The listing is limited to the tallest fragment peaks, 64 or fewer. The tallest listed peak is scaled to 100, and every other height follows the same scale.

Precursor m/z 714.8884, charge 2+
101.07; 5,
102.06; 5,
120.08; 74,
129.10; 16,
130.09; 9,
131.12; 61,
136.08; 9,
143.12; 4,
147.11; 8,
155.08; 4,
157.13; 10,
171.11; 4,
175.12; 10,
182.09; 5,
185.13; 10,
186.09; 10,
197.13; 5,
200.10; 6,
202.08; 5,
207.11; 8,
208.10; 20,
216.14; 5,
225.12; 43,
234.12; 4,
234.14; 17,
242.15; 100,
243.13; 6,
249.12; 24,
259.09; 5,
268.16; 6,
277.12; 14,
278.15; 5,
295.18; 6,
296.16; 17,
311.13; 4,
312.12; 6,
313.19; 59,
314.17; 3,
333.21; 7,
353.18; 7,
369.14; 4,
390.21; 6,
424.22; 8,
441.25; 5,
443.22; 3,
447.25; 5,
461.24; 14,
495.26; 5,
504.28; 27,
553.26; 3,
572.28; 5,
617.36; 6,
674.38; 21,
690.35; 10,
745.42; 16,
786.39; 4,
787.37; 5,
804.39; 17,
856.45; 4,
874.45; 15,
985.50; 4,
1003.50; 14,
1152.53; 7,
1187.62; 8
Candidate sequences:
#1 LQALEEAGLGNVSK (confidence 99%)
Chemical formula: C61H105N17O22
Error: +0.2 ppm
Bonds covered: 11 of 13
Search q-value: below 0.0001
Protein match: Aconitate hydratase (acnA, A0A0B6AKJ4)
Protein positions: 25-38
Protein's organism: Priestia megaterium
Fragment ions:
242.15,b2
313.19,b3
225.12,b2-17
504.28,y5
674.38,y7
234.14,y2
296.16,b3-17
745.42,y8
129.10,y1-18
1003.50,y10
157.13,internal-AL-28
185.13,internal-AL
130.09,y1-17
1187.62,y12
147.11,y1
333.21,y3
295.18,b3-18
243.13,internal-LE
617.36,y6
200.10,internal-QA
216.14,y2-18
101.07,imm Q
259.09,internal-EE
447.25,y4
102.06,imm E
143.12,internal-GL-28
856.45,y9-18
171.11,internal-GL
985.50,y10-18
314.17,internal-ALE

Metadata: organism=Priestia megaterium NBRC 15308 = ATCC 14581. Recorded for this sample: strain: NBRC 15308 (ATCC 14581). Proteins were proteolysed with trypsin. The measurements were made on Q Exactive.